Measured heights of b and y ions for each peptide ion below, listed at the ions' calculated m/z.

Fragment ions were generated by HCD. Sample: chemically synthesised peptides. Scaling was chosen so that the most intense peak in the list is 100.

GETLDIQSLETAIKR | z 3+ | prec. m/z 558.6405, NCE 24
175.119 [1.20] y1
187.071 [24.93] b2
288.119 [11.89] b3
294.695 [0.99] y5++
303.214 [0.82] y2
359.216 [0.84] y6++
401.203 [1.84] b4
415.758 [0.81] y7++
416.298 [0.66] y3
459.274 [3.92] y8++
516.230 [1.60] b5
523.304 [11.57] y9++
579.846 [17.13] y10++
588.383 [2.73] y5
629.314 [1.12] b6
637.359 [78.71] y11++
693.901 [44.29] y12++
717.425 [3.08] y6
744.425 [100.00] y13++
830.509 [1.03] y7
917.541 [3.45] y8
1045.600 [1.32] y9
1158.684 [0.23] y10
1273.711 [0.23] y11

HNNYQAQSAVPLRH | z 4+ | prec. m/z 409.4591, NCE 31
156.077 [34.23] y1
252.109 [18.95] b2
261.661 [26.00] y4++
265.111 [3.96] b4++
311.195 [3.02] y5++
312.178 [4.18] y2
329.141 [3.58] b5++
346.714 [0.59] y6++
364.659 [2.41] b6++
366.152 [47.07] b3
390.230 [3.02] y7++
425.262 [7.48] y3
454.259 [1.11] y8++
472.204 [1.38] b8++
489.778 [2.06] y9++
522.315 [100.00] y4
529.215 [28.27] b4
621.383 [11.61] y5
657.274 [10.22] b5
692.420 [8.46] y6
728.311 [4.02] b6
779.452 [16.38] y7
907.511 [1.05] y8

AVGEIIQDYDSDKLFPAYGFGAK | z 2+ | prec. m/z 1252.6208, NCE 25
275.171 [9.70] y3
357.177 [13.43] b4
422.240 [8.93] y4
470.261 [22.25] b5
479.261 [26.59] y5
583.345 [15.76] b6
642.325 [12.07] y6
711.404 [9.98] b7
713.362 [3.12] y7
810.414 [100.00] y8
826.430 [16.64] b8
957.483 [22.96] y9
961.452 [8.94] y17++
989.494 [6.42] b9
1017.994 [13.55] y18++
1070.567 [13.88] y10
1074.536 [14.17] y19++
1104.521 [16.00] b10
1144.050 [2.79] b21++
1167.568 [12.90] y21++
1179.568 [6.90] b22++
1198.662 [17.33] y11
1306.580 [11.47] b12
1313.689 [3.41] y12
1400.721 [19.97] y13
1434.675 [6.67] b13
1515.748 [8.53] y14
1547.759 [14.88] b14
1678.811 [12.40] y15
1694.827 [43.65] b15
1793.838 [7.92] y16
1862.917 [3.87] b17
1921.897 [5.14] y17

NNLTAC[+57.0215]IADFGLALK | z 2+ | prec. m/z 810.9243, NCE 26
147.113 [11.34] y1
229.093 [100.00] b2
260.197 [8.02] y2
331.234 [11.40] y3
342.177 [66.89] b3
443.225 [25.63] b4
444.318 [4.06] y4
501.340 [12.61] y5
514.262 [5.08] b5
554.297 [2.21] y10++
589.816 [2.31] y11++
648.408 [17.49] y6
674.293 [5.09] b6
696.881 [3.46] y13++
763.435 [16.43] y7
787.377 [3.12] b7
834.472 [49.24] y8
858.414 [2.69] b8
947.556 [27.05] y9
1107.587 [52.73] y10
1177.531 [2.35] b11
1178.624 [63.57] y11
1279.672 [83.30] y12
1392.755 [12.84] y13

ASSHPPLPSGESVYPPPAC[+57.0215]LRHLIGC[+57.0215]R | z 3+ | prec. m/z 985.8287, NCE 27
175.119 [11.01] y1
383.167 [34.43] b4
480.220 [6.67] b5
690.357 [14.49] b7
773.908 [17.39] y13++
855.440 [4.42] y14++
931.463 [3.61] b10
948.490 [10.59] y16++
1013.011 [14.31] y17++
1133.565 [42.40] y20++
1190.107 [5.94] y21++
1238.633 [38.05] y22++
1287.159 [100.00] y23++
1409.670 [5.06] b14

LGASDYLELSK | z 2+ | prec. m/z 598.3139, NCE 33
147.113 [25.61] y1
171.113 [100.00] b2
234.145 [22.07] y2
242.150 [26.54] b3
329.182 [4.31] b4
347.229 [32.84] y3
444.209 [6.17] b5
476.271 [25.98] y4
477.743 [2.71] y8++
589.356 [26.29] y5
607.272 [4.64] b6
752.419 [33.84] y6
867.446 [36.50] y7
954.478 [60.06] y8
1025.515 [33.30] y9
1082.536 [78.47] y10

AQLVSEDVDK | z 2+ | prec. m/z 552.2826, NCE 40
147.113 [63.67] y1
200.103 [100.00] b2
262.140 [28.93] y2
313.187 [19.26] b3
361.208 [16.20] y3
476.235 [18.40] y4
605.278 [10.22] y5
692.310 [34.57] y6
791.378 [24.71] y7
904.462 [14.22] y8